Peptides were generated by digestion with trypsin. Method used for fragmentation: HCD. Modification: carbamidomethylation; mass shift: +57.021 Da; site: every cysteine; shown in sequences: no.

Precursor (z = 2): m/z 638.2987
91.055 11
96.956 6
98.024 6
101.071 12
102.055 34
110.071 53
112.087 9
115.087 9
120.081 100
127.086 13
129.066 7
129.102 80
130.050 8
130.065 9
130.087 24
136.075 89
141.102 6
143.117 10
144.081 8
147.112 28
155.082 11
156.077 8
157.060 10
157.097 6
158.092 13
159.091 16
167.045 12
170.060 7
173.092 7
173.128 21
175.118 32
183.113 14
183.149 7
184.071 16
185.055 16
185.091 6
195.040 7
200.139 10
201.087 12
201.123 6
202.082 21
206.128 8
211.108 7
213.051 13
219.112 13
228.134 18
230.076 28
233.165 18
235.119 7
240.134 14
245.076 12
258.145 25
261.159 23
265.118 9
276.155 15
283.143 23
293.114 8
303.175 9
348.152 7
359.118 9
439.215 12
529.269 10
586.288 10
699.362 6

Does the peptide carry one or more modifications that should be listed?
No, none to report.

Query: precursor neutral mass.
Neutral mass: 1274.583 Da; formula: (m/z − 1.00728) × 2.

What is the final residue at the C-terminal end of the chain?
Lysine (K)

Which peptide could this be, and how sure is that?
{"NDEAFIFYEK": 0.99}

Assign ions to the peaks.
102.055	immonium E
120.081	immonium F
129.102	y1-18
130.087	y1-17
136.075	immonium Y
147.112	y1
202.082	a2
213.051	b2-17
230.076	b2
258.145	y2-18
276.155	y2
348.152	int EAF
359.118	b3
439.215	y3
586.288	y4
699.362	y5

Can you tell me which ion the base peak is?
m/z 120.081 is identified as immonium F, representing the immonium ion of phenylalanine.

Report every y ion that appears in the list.
y1, y2, y3, y4 and y5.

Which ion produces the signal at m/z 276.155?
m/z 276.155 is y2: the last 2 residues (EK), charge 1+.

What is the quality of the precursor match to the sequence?
Referenced to the computed m/z of 638.2982, the error is +0.7 ppm.